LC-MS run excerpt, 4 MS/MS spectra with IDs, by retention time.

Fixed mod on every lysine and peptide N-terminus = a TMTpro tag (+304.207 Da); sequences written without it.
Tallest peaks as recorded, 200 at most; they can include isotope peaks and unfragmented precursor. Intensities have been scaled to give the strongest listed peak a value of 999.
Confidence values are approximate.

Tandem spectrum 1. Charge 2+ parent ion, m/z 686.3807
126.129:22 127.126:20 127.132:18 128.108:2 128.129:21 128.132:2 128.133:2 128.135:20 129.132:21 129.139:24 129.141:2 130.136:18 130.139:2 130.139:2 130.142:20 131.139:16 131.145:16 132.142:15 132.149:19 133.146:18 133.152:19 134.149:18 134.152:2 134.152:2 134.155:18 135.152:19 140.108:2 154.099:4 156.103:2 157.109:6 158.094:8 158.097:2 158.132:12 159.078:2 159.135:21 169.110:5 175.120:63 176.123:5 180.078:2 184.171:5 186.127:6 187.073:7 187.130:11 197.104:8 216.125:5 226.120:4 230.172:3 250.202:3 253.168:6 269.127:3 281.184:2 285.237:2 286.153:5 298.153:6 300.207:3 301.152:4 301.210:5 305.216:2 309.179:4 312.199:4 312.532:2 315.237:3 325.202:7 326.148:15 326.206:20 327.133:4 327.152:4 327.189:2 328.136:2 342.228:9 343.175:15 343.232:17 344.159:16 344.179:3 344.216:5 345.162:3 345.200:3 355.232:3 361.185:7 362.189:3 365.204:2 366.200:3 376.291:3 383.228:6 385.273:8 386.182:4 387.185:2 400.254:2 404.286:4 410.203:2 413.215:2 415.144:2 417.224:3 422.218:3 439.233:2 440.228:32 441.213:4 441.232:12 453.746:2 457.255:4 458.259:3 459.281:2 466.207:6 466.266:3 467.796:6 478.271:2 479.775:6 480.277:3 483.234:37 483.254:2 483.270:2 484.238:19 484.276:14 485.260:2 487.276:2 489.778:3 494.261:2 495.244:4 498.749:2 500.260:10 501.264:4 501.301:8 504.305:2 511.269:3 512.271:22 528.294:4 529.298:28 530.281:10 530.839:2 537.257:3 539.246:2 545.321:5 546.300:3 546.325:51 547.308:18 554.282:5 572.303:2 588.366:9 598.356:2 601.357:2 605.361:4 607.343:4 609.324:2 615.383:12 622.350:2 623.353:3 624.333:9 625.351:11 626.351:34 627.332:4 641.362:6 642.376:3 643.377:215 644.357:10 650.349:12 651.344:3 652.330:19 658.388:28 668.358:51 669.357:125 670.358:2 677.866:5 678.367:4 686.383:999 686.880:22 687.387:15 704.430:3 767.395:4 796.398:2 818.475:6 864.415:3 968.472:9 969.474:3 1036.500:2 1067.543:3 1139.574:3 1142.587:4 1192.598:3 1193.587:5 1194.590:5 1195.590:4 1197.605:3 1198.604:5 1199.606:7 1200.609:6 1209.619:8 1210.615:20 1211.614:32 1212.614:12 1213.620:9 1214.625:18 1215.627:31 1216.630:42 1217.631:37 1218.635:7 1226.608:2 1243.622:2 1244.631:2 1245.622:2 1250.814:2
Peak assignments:
m/z 175.120: y1 +R
m/z 417.224: y3 +NQ
m/z 554.282: y4 +H
m/z 767.395: y6 +VN
m/z 968.472: y8 +SN
m/z 404.286: b1 +V
m/z 605.361: b3 +SN
m/z 704.430: b4 +V
m/z 818.475: b5 +N
m/z 478.271: b6++ +H
m/z 157.109: y1-H2O
m/z 158.094: y1-NH3
m/z 286.153: y2-NH3
m/z 537.257: y4-NH3
m/z 864.415: y7-NH3
m/z 376.291: a1
m/z 677.866: p-NH3++
m/z 686.383: p++
m/z 305.216: whole tag
m/z 126.129: reporter
m/z 127.126: reporter
m/z 127.132: reporter
m/z 128.129: reporter
m/z 128.132: reporter
m/z 128.133: reporter
m/z 128.135: reporter
m/z 129.132: reporter
m/z 129.139: reporter
m/z 129.141: reporter
m/z 130.136: reporter
m/z 130.139: reporter
m/z 130.139: reporter
m/z 130.142: reporter
m/z 131.139: reporter
m/z 131.145: reporter
m/z 132.142: reporter
m/z 132.149: reporter
m/z 133.146: reporter
m/z 133.152: reporter
m/z 134.149: reporter
m/z 134.152: reporter
m/z 134.152: reporter
m/z 134.155: reporter
m/z 135.152: reporter
m/z 176.123: y1 iso1
m/z 678.367: p-NH3++ iso1
m/z 686.880: p++ iso1
m/z 687.387: p++ iso2
m/z 969.474: y8 iso1
Rank 1: VSNVNHNQR
How sure: highly likely, 90%
Elemental formula: C50[13C]7H95N19[15N]2O18 | Theoretical neutral mass: 1370.7339 Da | Mass error: +9.4 ppm | Residues whose order the peaks leave open: S2-N3, N7-Q8

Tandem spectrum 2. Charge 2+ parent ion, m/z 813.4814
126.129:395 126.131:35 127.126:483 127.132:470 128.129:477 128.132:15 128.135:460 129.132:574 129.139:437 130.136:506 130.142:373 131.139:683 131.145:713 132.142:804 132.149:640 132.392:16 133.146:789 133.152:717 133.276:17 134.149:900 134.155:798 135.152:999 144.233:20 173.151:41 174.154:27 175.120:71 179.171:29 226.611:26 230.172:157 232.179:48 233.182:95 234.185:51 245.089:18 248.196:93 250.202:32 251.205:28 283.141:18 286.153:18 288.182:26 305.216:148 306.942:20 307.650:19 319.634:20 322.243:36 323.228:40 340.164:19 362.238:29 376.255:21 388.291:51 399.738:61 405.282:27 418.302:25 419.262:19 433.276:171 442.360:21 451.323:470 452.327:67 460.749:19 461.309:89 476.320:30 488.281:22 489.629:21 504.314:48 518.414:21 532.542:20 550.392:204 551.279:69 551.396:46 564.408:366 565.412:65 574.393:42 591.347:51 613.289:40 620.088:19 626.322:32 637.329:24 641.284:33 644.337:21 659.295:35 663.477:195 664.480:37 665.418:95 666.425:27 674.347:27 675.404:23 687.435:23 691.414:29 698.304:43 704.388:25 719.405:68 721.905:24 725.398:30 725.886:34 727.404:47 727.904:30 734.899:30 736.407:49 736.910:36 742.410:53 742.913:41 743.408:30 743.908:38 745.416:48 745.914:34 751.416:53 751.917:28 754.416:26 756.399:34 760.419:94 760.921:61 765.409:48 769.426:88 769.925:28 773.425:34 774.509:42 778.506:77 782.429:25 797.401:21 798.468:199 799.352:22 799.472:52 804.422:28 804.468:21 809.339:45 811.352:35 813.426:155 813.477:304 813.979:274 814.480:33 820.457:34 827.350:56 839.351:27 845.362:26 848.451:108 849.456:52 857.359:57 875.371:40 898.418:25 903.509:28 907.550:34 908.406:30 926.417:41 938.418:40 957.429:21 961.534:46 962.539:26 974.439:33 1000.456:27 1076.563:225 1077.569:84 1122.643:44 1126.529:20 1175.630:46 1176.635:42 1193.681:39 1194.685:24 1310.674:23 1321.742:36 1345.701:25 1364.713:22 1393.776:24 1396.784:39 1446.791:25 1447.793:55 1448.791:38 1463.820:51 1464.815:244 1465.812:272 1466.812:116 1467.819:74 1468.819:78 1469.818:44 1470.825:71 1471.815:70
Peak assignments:
m/z 451.323: y1 +K
m/z 550.392: y2 +V
m/z 665.418: y3 +D
m/z 778.506: y4 +L
m/z 907.550: y5 +E
m/z 1122.643: y7 +SQ
m/z 1193.681: y8 +A
m/z 433.276: b1 +Q
m/z 504.314: b2 +A
m/z 591.347: b3 +S
m/z 719.405: b4 +Q
m/z 848.451: b5 +E
m/z 961.534: b6 +L
m/z 1076.563: b7 +D
m/z 1175.630: b8 +V
m/z 405.282: a1
m/z 476.320: a2
m/z 691.414: a4
m/z 820.457: a5
m/z 804.468: p-H2O++
m/z 813.477: p++
m/z 305.216: whole tag
m/z 126.129: reporter
m/z 126.131: reporter
m/z 127.126: reporter
m/z 127.132: reporter
m/z 128.129: reporter
m/z 128.132: reporter
m/z 128.135: reporter
m/z 129.132: reporter
m/z 129.139: reporter
m/z 130.136: reporter
m/z 130.142: reporter
m/z 131.139: reporter
m/z 131.145: reporter
m/z 132.142: reporter
m/z 132.149: reporter
m/z 133.146: reporter
m/z 133.152: reporter
m/z 134.149: reporter
m/z 134.155: reporter
m/z 135.152: reporter
m/z 452.327: y1 iso1
m/z 551.396: y2 iso1
m/z 666.425: y3 iso1
m/z 813.979: p++ iso1
m/z 814.480: p++ iso2
m/z 849.456: b5 iso1
m/z 962.539: b6 iso1
m/z 1077.569: b7 iso1
m/z 1176.635: b8 iso1
m/z 1194.685: y8 iso1
Rank 1: QASQELDVK
How sure: almost certain, 99%
Elemental formula: C58[13C]14H122N14[15N]4O23 | Theoretical neutral mass: 1624.9281 Da | Mass error: +12.4 ppm | Residues whose order the peaks leave open: none

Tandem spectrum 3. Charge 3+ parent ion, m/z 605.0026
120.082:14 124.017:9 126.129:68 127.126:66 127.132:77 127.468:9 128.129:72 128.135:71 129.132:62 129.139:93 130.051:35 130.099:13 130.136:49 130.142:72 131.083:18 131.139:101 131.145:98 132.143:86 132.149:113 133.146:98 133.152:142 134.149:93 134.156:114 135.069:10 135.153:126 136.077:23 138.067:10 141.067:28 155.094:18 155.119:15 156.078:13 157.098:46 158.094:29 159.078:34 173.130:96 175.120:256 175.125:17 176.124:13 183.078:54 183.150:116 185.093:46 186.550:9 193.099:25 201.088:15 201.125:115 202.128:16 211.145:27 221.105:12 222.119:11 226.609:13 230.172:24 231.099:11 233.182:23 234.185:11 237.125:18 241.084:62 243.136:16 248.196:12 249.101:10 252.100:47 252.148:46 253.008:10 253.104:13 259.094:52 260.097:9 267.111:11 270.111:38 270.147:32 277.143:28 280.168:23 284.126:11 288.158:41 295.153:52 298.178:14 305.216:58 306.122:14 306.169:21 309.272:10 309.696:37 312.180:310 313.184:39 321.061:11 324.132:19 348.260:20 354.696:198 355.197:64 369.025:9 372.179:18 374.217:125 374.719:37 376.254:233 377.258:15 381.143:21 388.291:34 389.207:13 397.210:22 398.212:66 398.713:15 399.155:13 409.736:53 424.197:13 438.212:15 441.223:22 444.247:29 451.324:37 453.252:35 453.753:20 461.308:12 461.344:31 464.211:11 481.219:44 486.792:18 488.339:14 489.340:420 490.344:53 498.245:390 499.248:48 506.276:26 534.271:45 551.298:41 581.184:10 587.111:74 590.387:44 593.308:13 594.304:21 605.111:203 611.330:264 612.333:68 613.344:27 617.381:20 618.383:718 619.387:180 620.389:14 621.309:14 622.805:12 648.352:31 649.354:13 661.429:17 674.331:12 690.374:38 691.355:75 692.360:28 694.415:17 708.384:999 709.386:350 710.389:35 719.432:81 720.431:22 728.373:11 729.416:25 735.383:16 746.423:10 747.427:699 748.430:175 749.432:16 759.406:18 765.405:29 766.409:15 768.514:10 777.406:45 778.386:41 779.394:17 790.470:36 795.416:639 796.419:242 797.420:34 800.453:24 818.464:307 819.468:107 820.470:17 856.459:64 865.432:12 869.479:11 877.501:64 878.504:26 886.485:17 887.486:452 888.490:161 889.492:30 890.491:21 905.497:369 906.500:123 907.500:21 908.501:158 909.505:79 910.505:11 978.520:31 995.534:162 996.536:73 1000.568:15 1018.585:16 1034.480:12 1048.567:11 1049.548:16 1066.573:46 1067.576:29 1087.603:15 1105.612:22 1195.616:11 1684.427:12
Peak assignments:
m/z 175.120: y1 +R
m/z 312.180: y2 +H
m/z 441.223: y3 +E
m/z 498.245: y4 +G
m/z 611.330: y5 +L
m/z 306.169: y5++
m/z 708.384: y6 +P
m/z 354.696: y6++
m/z 795.416: y7 +S
m/z 398.212: y7++
m/z 908.501: y8 +L
m/z 995.534: y9 +S
m/z 1066.573: y10 +A
m/z 1195.616: y11 +E
m/z 376.254: b1 +A
m/z 489.340: b2 +L
m/z 618.383: b3 +E
m/z 747.427: b4 +E
m/z 818.464: b5 +A
m/z 905.497: b6 +S
m/z 1018.585: b7 +L
m/z 1105.612: b8 +S
m/z 158.094: y1-NH3
m/z 295.153: y2-NH3
m/z 424.197: y3-NH3
m/z 481.219: y4-NH3
m/z 594.304: y5-NH3
m/z 690.374: y6-H2O
m/z 691.355: y6-NH3
m/z 777.406: y7-H2O
m/z 778.386: y7-NH3
m/z 389.207: y7-H2O++
m/z 1048.567: y10-H2O
m/z 1049.548: y10-NH3
m/z 729.416: b4-H2O
m/z 800.453: b5-H2O
m/z 887.486: b6-H2O
m/z 1000.568: b7-H2O
m/z 1087.603: b8-H2O
m/z 348.260: a1
m/z 461.344: a2
m/z 590.387: a3
m/z 719.432: a4
m/z 790.470: a5
m/z 877.501: a6
m/z 131.083: AS-CO internal
m/z 141.067: AS-H2O internal
m/z 157.098: SP-CO internal
m/z 159.078: AS internal
m/z 173.130: SL-CO internal
m/z 183.078: EA-H2O internal
m/z 183.150: PL-CO internal
m/z 185.093: SP internal
m/z 201.088: EA internal
m/z 201.125: SL internal
m/z 211.145: PL internal
m/z 231.099: EE-CO internal
m/z 241.084: EE-H2O internal
m/z 243.136: LE internal
m/z 249.101: EH-H2O internal
m/z 259.094: EE internal
m/z 267.111: EH internal
m/z 270.147: SLS-H2O internal
m/z 280.168: LSP-H2O internal
m/z 288.158: SLS internal
m/z 298.178: LSP internal
m/z 306.122: GEH-H2O internal
m/z 324.132: GEH internal
m/z 355.197: SPLG internal
m/z 372.179: LEE internal
m/z 397.210: PLGE internal
m/z 534.271: PLGEH internal
m/z 305.216: whole tag
m/z 126.129: reporter
m/z 127.126: reporter
m/z 127.132: reporter
m/z 128.129: reporter
m/z 128.135: reporter
m/z 129.132: reporter
m/z 129.139: reporter
m/z 130.136: reporter
m/z 130.142: reporter
m/z 131.139: reporter
m/z 131.145: reporter
m/z 132.143: reporter
m/z 132.149: reporter
m/z 133.146: reporter
m/z 133.152: reporter
m/z 134.149: reporter
m/z 134.156: reporter
m/z 135.153: reporter
m/z 176.124: y1 iso1
m/z 202.128: SL internal iso1
m/z 260.097: EE internal iso1
m/z 313.184: y2 iso1
m/z 377.258: b1 iso1
m/z 398.713: y7++ iso1
m/z 490.344: b2 iso1
m/z 499.248: y4 iso1
m/z 612.333: y5 iso1
m/z 619.387: b3 iso1
m/z 620.389: b3 iso2
m/z 692.360: y6-NH3 iso1
m/z 709.386: y6 iso1
m/z 710.389: y6 iso2
m/z 720.431: a4 iso1
m/z 748.430: b4 iso1
m/z 749.432: b4 iso2
m/z 779.394: y7-NH3 iso1
m/z 796.419: y7 iso1
m/z 797.420: y7 iso2
m/z 819.468: b5 iso1
m/z 820.470: b5 iso2
m/z 878.504: a6 iso1
m/z 888.490: b6-H2O iso1
m/z 889.492: b6-H2O iso2
m/z 890.491: b6-H2O iso3
m/z 906.500: b6 iso1
m/z 907.500: b6 iso2
m/z 909.505: y8 iso1
m/z 910.505: y8 iso2
m/z 996.536: y9 iso1
m/z 1067.576: y10 iso1
Rank 1: ALEEASLSPLGEHR
How sure: almost certain, 99%
Elemental formula: C72[13C]7H130N20[15N]2O26 | Theoretical neutral mass: 1811.9702 Da | Mass error: +8.7 ppm | Residues whose order the peaks leave open: none

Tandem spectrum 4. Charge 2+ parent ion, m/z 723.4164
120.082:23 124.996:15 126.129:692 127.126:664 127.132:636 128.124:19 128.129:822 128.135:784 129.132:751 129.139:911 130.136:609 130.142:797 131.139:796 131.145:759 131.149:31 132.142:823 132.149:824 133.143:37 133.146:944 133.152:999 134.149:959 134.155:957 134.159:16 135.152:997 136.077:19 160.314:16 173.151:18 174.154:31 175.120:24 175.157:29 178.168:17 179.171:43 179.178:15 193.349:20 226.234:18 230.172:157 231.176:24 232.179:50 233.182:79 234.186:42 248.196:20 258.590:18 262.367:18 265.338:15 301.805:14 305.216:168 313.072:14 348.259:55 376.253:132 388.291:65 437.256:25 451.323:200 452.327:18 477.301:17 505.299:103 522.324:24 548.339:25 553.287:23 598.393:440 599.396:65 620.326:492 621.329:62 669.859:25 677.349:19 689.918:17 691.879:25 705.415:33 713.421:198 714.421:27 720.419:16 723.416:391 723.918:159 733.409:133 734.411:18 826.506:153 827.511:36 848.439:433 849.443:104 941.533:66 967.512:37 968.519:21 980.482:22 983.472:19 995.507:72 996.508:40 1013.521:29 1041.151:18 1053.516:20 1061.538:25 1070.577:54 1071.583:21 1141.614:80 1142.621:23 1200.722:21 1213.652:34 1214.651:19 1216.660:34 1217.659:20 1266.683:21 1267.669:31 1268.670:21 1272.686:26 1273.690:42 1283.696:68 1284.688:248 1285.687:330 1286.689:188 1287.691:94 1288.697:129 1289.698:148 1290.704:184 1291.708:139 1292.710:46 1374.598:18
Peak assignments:
m/z 451.323: y1 +K
m/z 598.393: y2 +F
m/z 713.421: y3 +D
m/z 826.506: y4 +I
m/z 941.533: y5 +D
m/z 1070.577: y6 +E
m/z 376.253: b1 +A
m/z 505.299: b2 +E
m/z 620.326: b3 +D
m/z 733.409: b4 +I
m/z 848.439: b5 +D
m/z 995.507: b6 +F
m/z 348.259: a1
m/z 477.301: a2
m/z 705.415: a4
m/z 967.512: a6
m/z 723.416: p++
m/z 120.082: F immonium
m/z 305.216: whole tag
m/z 126.129: reporter
m/z 127.126: reporter
m/z 127.132: reporter
m/z 128.124: reporter
m/z 128.129: reporter
m/z 128.135: reporter
m/z 129.132: reporter
m/z 129.139: reporter
m/z 130.136: reporter
m/z 130.142: reporter
m/z 131.139: reporter
m/z 131.145: reporter
m/z 131.149: reporter
m/z 132.142: reporter
m/z 132.149: reporter
m/z 133.143: reporter
m/z 133.146: reporter
m/z 133.152: reporter
m/z 134.149: reporter
m/z 134.155: reporter
m/z 134.159: reporter
m/z 135.152: reporter
m/z 452.327: y1 iso1
m/z 599.396: y2 iso1
m/z 621.329: b3 iso1
m/z 714.421: y3 iso1
m/z 723.918: p++ iso1
m/z 734.411: b4 iso1
m/z 827.511: y4 iso1
m/z 849.443: b5 iso1
m/z 968.519: a6 iso1
m/z 996.508: b6 iso1
m/z 1071.583: y6 iso1
Rank 1: AEDIDFK
How sure: almost certain, 99%
Elemental formula: C53[13C]14H106N10[15N]4O20 | Theoretical neutral mass: 1444.8059 Da | Mass error: +8.5 ppm | Residues whose order the peaks leave open: none

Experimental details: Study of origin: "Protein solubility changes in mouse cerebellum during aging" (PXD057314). Sample: Mus musculus. The study examines how protein solubility in mouse cerebellum changes with age, profiling soluble and insoluble (insolubilome) tissue fractions. Samples were pooled in one 18-plex TMT set, and each run is one basic pH reverse phase fraction of that pooled mix. Sample conditions: run type: fraction series; material: cerebellum; fraction: 54. Digestion of the proteins employed trypsin. Which instrument and fragmentation? Orbitrap Exploris 480 and HCD.